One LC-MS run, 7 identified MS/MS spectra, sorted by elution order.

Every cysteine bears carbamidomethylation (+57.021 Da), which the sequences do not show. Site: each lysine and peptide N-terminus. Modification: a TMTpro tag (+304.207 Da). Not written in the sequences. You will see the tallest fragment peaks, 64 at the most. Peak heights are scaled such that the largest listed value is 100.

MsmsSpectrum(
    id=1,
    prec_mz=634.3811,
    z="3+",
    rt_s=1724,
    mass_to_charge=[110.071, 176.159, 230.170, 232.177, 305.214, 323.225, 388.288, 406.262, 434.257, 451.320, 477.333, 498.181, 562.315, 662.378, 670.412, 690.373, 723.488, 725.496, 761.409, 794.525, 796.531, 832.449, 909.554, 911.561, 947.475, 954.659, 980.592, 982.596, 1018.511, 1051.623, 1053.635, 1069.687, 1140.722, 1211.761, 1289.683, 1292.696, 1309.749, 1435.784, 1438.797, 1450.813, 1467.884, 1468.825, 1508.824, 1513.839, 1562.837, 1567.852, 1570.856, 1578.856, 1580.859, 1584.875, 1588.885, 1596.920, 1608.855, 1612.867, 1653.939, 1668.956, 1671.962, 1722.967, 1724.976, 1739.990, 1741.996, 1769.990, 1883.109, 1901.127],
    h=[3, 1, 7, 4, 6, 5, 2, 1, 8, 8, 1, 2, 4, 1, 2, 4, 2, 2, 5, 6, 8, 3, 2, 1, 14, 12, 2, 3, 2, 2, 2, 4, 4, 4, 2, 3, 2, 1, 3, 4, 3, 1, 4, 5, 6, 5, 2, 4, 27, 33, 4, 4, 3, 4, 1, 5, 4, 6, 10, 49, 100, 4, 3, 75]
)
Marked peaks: 451.320 y1 +K | 954.659 y3 +AK | 1069.687 y4 +D | 1140.722 y5 +A | 1211.761 y6 +A | 670.412 y7(2+) +Q | 1467.884 y8 +Q | 434.257 b1 +E | 562.315 b2 +Q | 690.373 b3 +Q | 761.409 b4 +A | 832.449 b5 +A | 947.475 b6 +D | 1018.511 b7 +A | 1450.813 b8 +K | 406.262 a1 | 662.378 a3 | 1901.127 parent | 305.214 whole tag
ID: EQQAADAKK (99%)
Bond coverage: 8 of 8 | Neutral mass: 1900.121 Da

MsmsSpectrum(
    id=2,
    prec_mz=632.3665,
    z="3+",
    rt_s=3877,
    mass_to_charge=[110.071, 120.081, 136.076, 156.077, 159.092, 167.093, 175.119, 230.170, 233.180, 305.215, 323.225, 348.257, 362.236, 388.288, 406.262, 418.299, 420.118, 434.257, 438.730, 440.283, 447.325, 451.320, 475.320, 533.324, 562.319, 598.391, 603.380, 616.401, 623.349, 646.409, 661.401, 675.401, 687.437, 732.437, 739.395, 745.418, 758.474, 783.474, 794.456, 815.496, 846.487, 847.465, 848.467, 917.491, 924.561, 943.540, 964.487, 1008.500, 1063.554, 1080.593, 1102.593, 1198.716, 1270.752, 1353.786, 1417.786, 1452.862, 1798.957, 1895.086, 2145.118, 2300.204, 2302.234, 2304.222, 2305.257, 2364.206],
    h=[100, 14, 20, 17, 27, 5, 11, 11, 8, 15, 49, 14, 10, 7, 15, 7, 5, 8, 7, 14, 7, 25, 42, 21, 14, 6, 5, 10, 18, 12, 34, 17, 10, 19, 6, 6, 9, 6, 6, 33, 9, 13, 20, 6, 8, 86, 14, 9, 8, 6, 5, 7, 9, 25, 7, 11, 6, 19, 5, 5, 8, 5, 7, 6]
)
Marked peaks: 175.119 y1 +R | 846.487 y7 | 943.540 y8 +P | 1080.593 y9 +H | 745.418 y14(2+) | 406.262 b1 +T | 616.401 b3 +PI | 687.437 b4 +A | 758.474 b5 +A | 815.496 b6 +G | 598.391 b3-H2O | 739.395 b12-NH3(2+) | 475.320 a2 | 1895.086 parent | 110.071 immonium H | 305.215 whole tag
ID: TPIAAGHPSMNLLLR (99%)
Bond coverage: 8 of 14 | Neutral mass: 1894.078 Da

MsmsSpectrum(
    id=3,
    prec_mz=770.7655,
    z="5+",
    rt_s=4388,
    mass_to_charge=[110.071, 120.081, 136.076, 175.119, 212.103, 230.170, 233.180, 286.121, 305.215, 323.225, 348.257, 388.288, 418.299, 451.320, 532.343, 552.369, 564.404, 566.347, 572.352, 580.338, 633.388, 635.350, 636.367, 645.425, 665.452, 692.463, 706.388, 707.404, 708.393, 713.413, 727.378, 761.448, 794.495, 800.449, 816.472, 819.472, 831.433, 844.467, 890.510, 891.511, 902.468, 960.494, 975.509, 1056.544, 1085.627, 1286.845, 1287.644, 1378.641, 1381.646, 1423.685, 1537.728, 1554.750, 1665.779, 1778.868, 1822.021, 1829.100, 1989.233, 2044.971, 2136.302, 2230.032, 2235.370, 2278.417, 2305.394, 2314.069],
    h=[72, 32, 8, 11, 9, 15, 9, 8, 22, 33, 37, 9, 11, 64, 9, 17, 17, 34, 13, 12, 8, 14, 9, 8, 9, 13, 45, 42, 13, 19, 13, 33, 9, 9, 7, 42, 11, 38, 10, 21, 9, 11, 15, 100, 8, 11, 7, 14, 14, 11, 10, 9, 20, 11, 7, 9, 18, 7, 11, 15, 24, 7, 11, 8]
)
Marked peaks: 451.320 y1 +K | 566.347 y2 +D | 713.413 y3 +F | 800.449 y4 +S | 636.367 b3 +MTV | 707.404 b4 +A | 844.467 b5 +H | 975.509 b6 +M | 1423.685 b9 +WFD | 1537.728 b10 +N | 1665.779 b11 +Q | 1778.868 b12 +I | 2044.971 b14 +HE | 2314.069 b17-H2O | 816.472 a5 | 110.071 immonium H | 120.081 immonium F | 305.215 whole tag
ID: MTVAHMWFDNQIHEADTTEDQSGTSFDK (90%)
Bond coverage: 13 of 27 | Neutral mass: 3848.791 Da
Likely co-fragmented peptide: CIGAIAMTEPGAGSDLQGVR (3+), giving 175.119 y1 | 572.352 y5 | 635.350 b3 | 706.388 b4 | 819.472 b5 | 831.433 y8 | 890.510 b6 | 902.468 y9 | 1056.544 y11

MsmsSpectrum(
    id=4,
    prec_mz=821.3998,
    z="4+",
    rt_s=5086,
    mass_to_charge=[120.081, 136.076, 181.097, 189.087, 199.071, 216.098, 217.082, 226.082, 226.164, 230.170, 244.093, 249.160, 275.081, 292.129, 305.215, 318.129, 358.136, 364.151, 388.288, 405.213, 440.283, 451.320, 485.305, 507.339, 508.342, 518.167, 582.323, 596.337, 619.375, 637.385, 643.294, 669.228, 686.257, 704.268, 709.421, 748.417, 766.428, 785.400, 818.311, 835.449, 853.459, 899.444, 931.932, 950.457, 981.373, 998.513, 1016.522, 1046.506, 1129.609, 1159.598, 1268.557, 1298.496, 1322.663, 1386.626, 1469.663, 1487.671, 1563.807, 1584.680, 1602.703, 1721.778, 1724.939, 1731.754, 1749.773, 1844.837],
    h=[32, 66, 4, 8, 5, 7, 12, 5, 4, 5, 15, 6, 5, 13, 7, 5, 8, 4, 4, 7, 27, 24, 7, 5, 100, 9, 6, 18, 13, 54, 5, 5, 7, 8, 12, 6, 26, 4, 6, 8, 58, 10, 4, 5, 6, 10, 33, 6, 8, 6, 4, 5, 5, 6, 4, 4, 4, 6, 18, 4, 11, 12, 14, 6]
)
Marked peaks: 451.320 y1 +K | 226.164 y1(2+) | 508.342 y2 +G | 637.385 y3 +E | 766.428 y4 +E | 853.459 y5 +S | 1016.522 y6 +Y | 1129.609 y7 +L | 1386.626 b9 | 1487.671 b10 +T | 1602.703 b11 +D | 1749.773 b12 +F | 619.375 y3-H2O | 748.417 y4-H2O | 835.449 y5-H2O | 998.513 y6-H2O | 1268.557 b8-NH3 | 1469.663 b10-H2O | 1584.680 b11-H2O | 1731.754 b12-H2O | 1844.837 b13-H2O | 1721.778 a12 | 189.087 internal TD-CO | 199.071 internal TD-H2O | 216.098 internal EN-CO | 217.082 internal TD | 226.082 internal EN-H2O | 244.093 internal EN | 275.081 internal NC | 292.129 internal YQ | 318.129 internal TTD | 364.151 internal TDF | 405.213 internal IYQ | 120.081 immonium F | 136.076 immonium Y | 305.215 whole tag
ID: NENCSVNYTTDFIYQLYSEEGK (99%)
Bond coverage: 11 of 21 | Neutral mass: 3281.570 Da

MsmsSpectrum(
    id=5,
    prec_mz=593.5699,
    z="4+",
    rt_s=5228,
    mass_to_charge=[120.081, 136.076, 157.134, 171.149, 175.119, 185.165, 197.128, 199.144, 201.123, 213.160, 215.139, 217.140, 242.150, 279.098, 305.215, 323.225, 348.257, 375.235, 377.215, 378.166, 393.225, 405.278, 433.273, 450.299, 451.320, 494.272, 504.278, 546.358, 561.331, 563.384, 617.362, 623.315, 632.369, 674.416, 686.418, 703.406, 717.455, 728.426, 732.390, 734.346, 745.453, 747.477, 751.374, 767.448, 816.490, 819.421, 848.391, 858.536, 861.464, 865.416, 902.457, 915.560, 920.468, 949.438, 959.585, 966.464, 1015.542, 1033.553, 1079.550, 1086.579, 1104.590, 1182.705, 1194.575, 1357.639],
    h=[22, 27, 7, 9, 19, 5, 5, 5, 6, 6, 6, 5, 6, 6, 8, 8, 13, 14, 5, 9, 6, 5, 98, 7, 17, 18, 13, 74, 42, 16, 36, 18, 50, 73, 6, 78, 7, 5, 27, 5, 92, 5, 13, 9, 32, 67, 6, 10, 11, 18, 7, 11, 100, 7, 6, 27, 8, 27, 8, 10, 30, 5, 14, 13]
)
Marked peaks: 175.119 y1 +R | 393.225 y3 +FA | 494.272 y4 +T | 623.315 y5 +E | 751.374 y6 +Q | 865.416 y7 +N | 966.464 y8 +T | 1079.550 y9 +I | 1194.575 y10 +D | 1357.639 y11 +Y | 433.273 b2 +GA | 561.331 b3 +Q | 632.369 b4 +A | 703.406 b5 +A | 816.490 b6 +I | 915.560 b7 +V | 734.346 y6-NH3 | 848.391 y7-NH3 | 949.438 y8-NH3 | 405.278 a2 | 171.149 internal VV-CO | 185.165 internal IV-CO | 197.128 internal IT-H2O | 199.144 internal VV | 213.160 internal IV | 215.139 internal IT | 279.098 internal YD | 378.166 internal VYD | 120.081 immonium F | 136.076 immonium Y | 305.215 whole tag
ID: GAQAAIVVYDITNQETFAR (99%)
Bond coverage: 16 of 18 | Neutral mass: 2370.250 Da

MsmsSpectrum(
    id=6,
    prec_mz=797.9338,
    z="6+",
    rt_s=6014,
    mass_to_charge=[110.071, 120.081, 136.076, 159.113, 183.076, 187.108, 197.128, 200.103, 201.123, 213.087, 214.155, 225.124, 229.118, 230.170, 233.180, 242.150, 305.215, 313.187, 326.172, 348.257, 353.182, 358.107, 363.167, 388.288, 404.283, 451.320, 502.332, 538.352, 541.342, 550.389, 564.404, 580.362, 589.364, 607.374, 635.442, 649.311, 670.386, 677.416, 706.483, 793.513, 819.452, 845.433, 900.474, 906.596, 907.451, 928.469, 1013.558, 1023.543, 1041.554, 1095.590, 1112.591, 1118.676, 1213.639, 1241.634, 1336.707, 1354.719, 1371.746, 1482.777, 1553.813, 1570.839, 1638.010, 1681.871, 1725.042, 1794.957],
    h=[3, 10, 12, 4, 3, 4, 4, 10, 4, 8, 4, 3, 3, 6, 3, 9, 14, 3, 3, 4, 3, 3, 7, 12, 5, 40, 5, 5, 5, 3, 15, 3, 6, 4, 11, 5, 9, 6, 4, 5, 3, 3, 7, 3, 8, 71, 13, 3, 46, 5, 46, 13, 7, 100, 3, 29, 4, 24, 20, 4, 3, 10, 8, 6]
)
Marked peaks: 451.320 y1 +K | 564.404 y2 +L | 635.442 y3 +A | 706.483 y4 +A | 793.513 y5 +S | 906.596 y6 +L | 1118.676 y8 +PD | 1638.010 y10 +SK | 1725.042 y11 +S | 1371.746 y32(3+) | 404.283 b1 +V | 541.342 b2 +H | 670.386 b3 +E | 928.469 b5 +EE | 1041.554 b6 +I | 1112.591 b7 +A | 1241.634 b8 +E | 1354.719 b9 +L | 1482.777 b10 +Q | 1553.813 b11 +A | 1681.871 b12 +Q | 1794.957 b13 +I | 1023.543 b6-H2O | 1336.707 b9-H2O | 900.474 a5 | 1013.558 a6 | 1213.639 a8 | 159.113 internal SV-CO | 187.108 internal SV | 200.103 internal QA | 201.123 internal IS | 213.087 internal PD | 214.155 internal LQ-CO | 229.118 internal VE | 242.150 internal LQ | 313.187 internal LQA | 326.172 internal PDL | 363.167 internal QYA | 589.364 internal SSK-H2O | 607.374 internal SSK | 110.071 immonium H | 136.076 immonium Y | 305.215 whole tag
ID: VHEEEIAELQAQIQYAQISVEMDVSSKPDLSAALK (99%)
Bond coverage: 21 of 34 | Neutral mass: 4781.559 Da

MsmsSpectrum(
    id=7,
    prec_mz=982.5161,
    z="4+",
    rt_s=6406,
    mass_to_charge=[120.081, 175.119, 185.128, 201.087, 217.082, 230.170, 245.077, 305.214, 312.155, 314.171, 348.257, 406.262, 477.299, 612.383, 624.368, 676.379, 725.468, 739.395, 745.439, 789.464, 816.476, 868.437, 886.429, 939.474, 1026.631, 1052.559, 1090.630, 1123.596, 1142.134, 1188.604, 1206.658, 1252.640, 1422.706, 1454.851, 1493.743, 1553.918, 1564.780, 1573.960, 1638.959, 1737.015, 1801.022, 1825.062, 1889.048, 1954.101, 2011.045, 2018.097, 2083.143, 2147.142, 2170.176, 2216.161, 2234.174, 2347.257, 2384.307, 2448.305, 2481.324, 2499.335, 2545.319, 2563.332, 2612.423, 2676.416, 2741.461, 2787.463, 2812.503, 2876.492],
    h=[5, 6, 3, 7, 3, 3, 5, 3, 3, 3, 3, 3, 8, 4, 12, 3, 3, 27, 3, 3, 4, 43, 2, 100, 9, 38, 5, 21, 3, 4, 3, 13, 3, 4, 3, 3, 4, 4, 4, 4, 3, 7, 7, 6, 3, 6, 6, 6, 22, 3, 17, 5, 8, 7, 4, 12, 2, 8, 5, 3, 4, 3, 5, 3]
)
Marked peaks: 175.119 y1 +R | 676.379 y5 | 789.464 y6 +I | 1090.630 y9 +STL | 1801.022 y12 +YKD | 406.262 b1 +T | 477.299 b2 +A | 624.368 b3 +F | 739.395 b4 +D | 868.437 b5 +E | 939.474 b6 +A | 1052.559 b7 +I | 1123.596 b8 +A | 1252.640 b9 +E | 612.383 y5-CH4SO | 725.468 y6-CH4SO | 1026.631 y9-CH4SO | 1573.960 y11-CH4SO | 1737.015 y12-CH4SO | 2216.161 y16-NH3 | 2545.319 y19-NH3 | 185.128 internal AI | 201.087 internal EA | 217.082 internal DT | 245.077 internal DE | 314.171 internal EAI | 120.081 immonium F | 305.214 whole tag
ID: TAFDEAIAELDTLSEESYKDSTLIM[Oxidation]QLLR (99%)
Bond coverage: 14 of 28 | Neutral mass: 3926.035 Da

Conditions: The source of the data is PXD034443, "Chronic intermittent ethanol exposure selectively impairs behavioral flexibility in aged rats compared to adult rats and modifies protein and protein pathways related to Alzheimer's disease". Derived from Rattus norvegicus. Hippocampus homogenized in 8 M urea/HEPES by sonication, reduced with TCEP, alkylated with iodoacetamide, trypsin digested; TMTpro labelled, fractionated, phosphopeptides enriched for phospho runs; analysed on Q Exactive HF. Enzyme: trypsin. What were the spectra measured on? Q Exactive HF.